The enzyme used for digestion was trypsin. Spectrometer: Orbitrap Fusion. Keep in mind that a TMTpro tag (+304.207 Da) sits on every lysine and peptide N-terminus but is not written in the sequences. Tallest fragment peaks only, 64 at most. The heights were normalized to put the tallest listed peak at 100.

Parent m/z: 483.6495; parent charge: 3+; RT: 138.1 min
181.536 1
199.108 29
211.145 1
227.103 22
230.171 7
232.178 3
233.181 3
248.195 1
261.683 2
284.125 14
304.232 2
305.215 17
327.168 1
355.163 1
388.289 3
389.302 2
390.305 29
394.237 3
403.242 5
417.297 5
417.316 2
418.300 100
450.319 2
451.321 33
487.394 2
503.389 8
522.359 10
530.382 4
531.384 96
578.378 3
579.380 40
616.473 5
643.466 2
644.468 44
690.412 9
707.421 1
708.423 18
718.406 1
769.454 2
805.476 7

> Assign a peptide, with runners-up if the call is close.
IILPEGAK
Reliability: 99%

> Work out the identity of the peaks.
199.11 → PE-28 internal
211.15 → LP internal
227.10 → PE internal
261.68 → y2^2+
284.13 → PEG internal
305.22 → intact tag
355.16 → PEGA internal
390.31 → a1
394.24 → y5-18^2+
403.24 → y5^2+
418.30 → b1
451.32 → y1
503.39 → a2
522.36 → y2
531.38 → b2
579.38 → y3
616.47 → a3
644.47 → b3
690.41 → y4-18
708.42 → y4
805.48 → y5

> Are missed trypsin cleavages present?
The peptide contains none.

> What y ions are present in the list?
y1, y2, y3, y4 and y5.

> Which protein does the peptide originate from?
Dolichyl-diphosphooligosaccharide--protein glycosyltransferase subunit 1 (Rpn1, Q91YQ5), residues 373 to 380.

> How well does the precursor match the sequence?
Error in ppm: +0.5 (calculated m/z 483.6493).